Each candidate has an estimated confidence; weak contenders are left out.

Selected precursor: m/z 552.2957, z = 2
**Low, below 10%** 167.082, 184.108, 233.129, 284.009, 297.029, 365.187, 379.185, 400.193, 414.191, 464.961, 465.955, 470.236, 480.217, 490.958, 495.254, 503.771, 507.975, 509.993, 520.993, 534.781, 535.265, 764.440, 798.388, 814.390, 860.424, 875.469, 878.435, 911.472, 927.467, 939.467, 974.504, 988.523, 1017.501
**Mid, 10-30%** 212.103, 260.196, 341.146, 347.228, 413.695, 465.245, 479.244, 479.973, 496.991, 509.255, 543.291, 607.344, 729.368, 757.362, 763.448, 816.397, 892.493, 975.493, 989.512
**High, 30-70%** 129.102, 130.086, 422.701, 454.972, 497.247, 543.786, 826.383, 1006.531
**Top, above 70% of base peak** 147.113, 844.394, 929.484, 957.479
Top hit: PNERPYSLK
Conf.: 99%
Mods: none
Molecular formula: C49H78N14O15
Error: -0.2 ppm
Protein match: CD83 antigen (CD83, Q01151)
Residues: 85-93
Labelled peaks: y1 at 147.113, y2 at 260.196, y3 at 347.228, y5 at 607.344, y6 at 763.448, y7 at 892.493, y8 at 1006.531, y8++ at 503.771, b2 at 212.103, b3 at 341.146, b4 at 497.247, b6 at 757.362, b6++ at 379.185, b7 at 844.394, b7++ at 422.701, b8 at 957.479, b8++ at 479.244, y1-H2O at 129.102, y1-NH3 at 130.086, y7-NH3 at 875.469, y8-H2O at 988.523, y8-NH3 at 989.512, y8-NH3++ at 495.254, b4-NH3 at 480.217, b7-H2O at 826.383, b7-H2O++ at 413.695, b7-NH3++ at 414.191, b8-H2O at 939.467, b8-H2O++ at 470.236, a2 at 184.108, a6 at 729.368, a7 at 816.397, a8 at 929.484, parent-H2O++ at 543.291, parent-NH3++ at 543.786, internal NER at 400.193

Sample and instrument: organism=Homo sapiens. The method of fragmentation was HCD.